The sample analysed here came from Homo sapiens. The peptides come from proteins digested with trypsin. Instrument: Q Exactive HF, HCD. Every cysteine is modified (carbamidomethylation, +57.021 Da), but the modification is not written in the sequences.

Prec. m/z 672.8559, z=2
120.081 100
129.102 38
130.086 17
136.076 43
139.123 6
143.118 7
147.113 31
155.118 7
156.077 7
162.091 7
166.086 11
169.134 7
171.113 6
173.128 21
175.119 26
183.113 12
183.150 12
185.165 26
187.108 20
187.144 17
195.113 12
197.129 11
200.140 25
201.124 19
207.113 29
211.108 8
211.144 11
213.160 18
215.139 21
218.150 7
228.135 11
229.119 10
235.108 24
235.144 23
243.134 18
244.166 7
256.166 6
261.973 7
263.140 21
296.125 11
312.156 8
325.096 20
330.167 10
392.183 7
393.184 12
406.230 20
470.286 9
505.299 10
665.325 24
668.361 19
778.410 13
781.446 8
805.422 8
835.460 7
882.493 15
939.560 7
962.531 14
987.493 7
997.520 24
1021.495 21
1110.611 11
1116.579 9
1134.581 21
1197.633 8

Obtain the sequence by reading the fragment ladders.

The 2+ precursor ion, m/z 672.8559, has neutral mass 1343.697 Da.

We read the y series from the C-terminus, starting from water plus a proton (19.018):
y1 147.113: +128.095 = K
y2 218.150: +71.037 = A
y4 406.230: +188.080 = perhaps G + M, or S + T (order unknown)
y5 505.299: +99.069 = V
y6 668.361: +163.062 = Y
y7 781.446: +113.085 = L/I
y8 882.493: +101.047 = T
y9 997.520: +115.027 = D
y10 1110.611: +113.091 = L/I
y11 1197.633: +87.022 = S
Whole peptide (MH+) minus the last y ion: 147.07 = F

Combined: FSLDTLYV[188.080 Da]AK. These steps give only the mass of each gap. Each L may be isoleucine.

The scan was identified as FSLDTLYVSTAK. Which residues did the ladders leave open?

ST weighs 188.080, for the gap of 188.080.
The whole peptide comes to 1343.697 Da, against 1343.697 measured.

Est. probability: 99%
Interpreted peaks: F immonium (120.08) | y1-H2O (129.10) | y1-NH3 (130.09) | Y immonium (136.08) | y1 (147.11) | y2-H2O (200.14) | y2-NH3 (201.12) | a2 (207.11) | y2 (218.15) | b2 (235.11) | internal LDT-H2O (312.16) | internal LDT (330.17) | y4 (406.23) | y5 (505.30) | y6 (668.36) | y7 (781.45) | y8 (882.49) | y9 (997.52) | y10 (1110.61) | y11 (1197.63)